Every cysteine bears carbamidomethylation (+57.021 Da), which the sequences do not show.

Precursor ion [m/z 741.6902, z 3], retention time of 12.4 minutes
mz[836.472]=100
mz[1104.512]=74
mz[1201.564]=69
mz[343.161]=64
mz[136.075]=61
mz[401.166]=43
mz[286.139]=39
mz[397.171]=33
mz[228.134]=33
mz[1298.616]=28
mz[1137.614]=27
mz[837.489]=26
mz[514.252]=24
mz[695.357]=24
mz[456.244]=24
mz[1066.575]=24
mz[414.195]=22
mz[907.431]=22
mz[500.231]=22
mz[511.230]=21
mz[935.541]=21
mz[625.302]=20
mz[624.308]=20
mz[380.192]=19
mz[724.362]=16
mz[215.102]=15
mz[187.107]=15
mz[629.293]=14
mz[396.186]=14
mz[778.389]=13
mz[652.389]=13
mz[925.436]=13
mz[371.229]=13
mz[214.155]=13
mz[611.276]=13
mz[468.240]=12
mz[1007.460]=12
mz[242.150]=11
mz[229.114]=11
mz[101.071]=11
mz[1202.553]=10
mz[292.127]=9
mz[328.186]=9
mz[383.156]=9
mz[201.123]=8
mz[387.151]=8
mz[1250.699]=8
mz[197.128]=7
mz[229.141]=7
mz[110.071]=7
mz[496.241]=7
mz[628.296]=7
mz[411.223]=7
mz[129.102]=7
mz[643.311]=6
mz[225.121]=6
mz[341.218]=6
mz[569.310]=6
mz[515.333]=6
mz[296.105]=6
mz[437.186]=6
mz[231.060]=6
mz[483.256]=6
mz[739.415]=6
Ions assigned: Q immonium at 101.07, H immonium at 110.07, y_1-H2O at 129.10, b_2-H2O at 225.12, b_3 at 380.19, b_4 at 511.23, b_6 at 695.36, b_7-H2O at 778.39, b_8-H2O at 907.43, b_8 at 925.44, y_8 at 1007.46, y_9 at 1104.51, y_10 at 1201.56, y_11 at 1298.62
Candidate sequences:
  ELHMLATEPPPGITCWQDK (90%)
Mods: only the fixed ones; Elemental formula: C98H151N25O30S2

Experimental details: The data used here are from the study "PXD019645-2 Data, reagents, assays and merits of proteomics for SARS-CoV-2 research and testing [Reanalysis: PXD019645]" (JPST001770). The proteins had been digested by trypsin. What were the spectra measured on? Orbitrap Fusion Lumos.